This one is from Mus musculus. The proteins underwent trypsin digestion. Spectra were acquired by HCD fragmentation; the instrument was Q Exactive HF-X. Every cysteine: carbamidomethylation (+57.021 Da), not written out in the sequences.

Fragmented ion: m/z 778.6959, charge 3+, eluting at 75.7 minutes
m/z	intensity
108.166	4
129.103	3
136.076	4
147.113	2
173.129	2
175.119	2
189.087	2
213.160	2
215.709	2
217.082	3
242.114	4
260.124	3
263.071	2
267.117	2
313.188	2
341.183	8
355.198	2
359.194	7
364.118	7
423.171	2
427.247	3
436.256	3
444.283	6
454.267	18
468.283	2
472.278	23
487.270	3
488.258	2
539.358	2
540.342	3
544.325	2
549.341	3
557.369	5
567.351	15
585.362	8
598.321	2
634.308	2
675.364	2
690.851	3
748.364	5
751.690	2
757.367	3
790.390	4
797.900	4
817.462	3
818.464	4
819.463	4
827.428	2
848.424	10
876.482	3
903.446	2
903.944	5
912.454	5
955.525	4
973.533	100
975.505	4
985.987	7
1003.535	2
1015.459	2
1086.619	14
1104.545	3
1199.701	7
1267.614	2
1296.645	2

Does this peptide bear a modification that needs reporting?
Yes. To report: oxidation on M3.

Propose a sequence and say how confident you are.
TDM(ox)FQTVDLYEGKDMAAVQR
Confidence in the match: near certain, 99%
Alternative assignments: none in contention

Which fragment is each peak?
y15 2+ at 848.424; y17 2+ at 985.987; b3 at 364.118; y16-NH3 2+ at 903.944; y16 2+ at 912.454; y13 2+ at 748.364; y7 at 790.390; y9 at 975.505; imm. Y at 136.076; y14 2+ at 797.900; precursor-CH4SO 3+ at 757.367; b2 at 217.082; y10 at 1104.545; y12 2+ at 690.851; y16-H2O 2+ at 903.446; y5 at 544.325; y6 at 675.364; y1 at 175.119; y11 2+ at 634.308; y9 2+ at 488.258; y11 at 1267.614; int M(ox)FQ at 423.171; a2 at 189.087
Likely interfering peptide: TGTVLIPGTTQLTQK (2+, m/z 779.45): y1 at 147.113; b3 at 260.124; b4 at 359.194; b5 at 472.278; b6 at 585.362; y7 at 819.463; y8 at 876.482; y9 at 973.533; y10 at 1086.619; y11 at 1199.701